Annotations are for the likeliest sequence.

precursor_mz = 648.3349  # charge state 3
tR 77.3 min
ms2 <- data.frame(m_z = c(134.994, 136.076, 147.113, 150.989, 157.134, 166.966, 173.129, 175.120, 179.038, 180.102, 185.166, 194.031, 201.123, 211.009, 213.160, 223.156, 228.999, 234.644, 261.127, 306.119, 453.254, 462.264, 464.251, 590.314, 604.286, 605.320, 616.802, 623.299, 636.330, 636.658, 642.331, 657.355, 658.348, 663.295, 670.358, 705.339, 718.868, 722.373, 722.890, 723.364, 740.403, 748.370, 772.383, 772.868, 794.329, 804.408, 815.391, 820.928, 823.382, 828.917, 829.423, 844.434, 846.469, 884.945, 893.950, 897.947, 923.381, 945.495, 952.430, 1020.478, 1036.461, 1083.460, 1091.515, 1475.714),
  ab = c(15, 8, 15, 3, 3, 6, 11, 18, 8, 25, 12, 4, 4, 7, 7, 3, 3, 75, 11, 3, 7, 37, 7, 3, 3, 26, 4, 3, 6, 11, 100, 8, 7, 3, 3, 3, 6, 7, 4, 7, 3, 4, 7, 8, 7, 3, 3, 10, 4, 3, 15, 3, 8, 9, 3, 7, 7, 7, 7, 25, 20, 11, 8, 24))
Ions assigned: 175.120 is y1+ +R; 234.644 is y3++ +HR; 462.264 is y8++; 670.358 is y12++; 829.423 is y15++ +GFN; 605.320 is y16+++ +R; 604.286 is b5+; 705.339 is b6+ +T; 804.408 is b7+ +V; 1020.478 is b9+ +TD; 1091.515 is b10+ +A; 1475.714 is b14+; 884.945 is b16++ +HR; 722.373 is y6-NH3+; 453.254 is y8-H2O++; 718.868 is y13-NH3++; 642.331 is p-H2O+++; 173.129 is internal TV-CO; 201.123 is internal TV
Hits:
* ERGFNTVTDAIGVDHRR: 0.99
Molecular formula: C81H131N29O27; Monoisotopic mass: 1941.9769 Da; Precursor mass error: +3.1 ppm; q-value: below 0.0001; From protein: Dihydroorotate dehydrogenase (quinone), mitochondrial (Dhodh, O35435); Observed mass: 1941.983 Da; Residues whose order the peaks leave open: G3-N5, T8-D9, I11-D14, H15-R16

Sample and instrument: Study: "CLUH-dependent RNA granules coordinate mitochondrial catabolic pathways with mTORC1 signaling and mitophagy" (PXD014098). The material is from Mus musculus. Experimental condition: material: primary hepatocytes; genotype: liver-specific Cluh knockout. The peptides result from digestion with trypsin. Fragmentation by HCD; spectra measured on Q Exactive.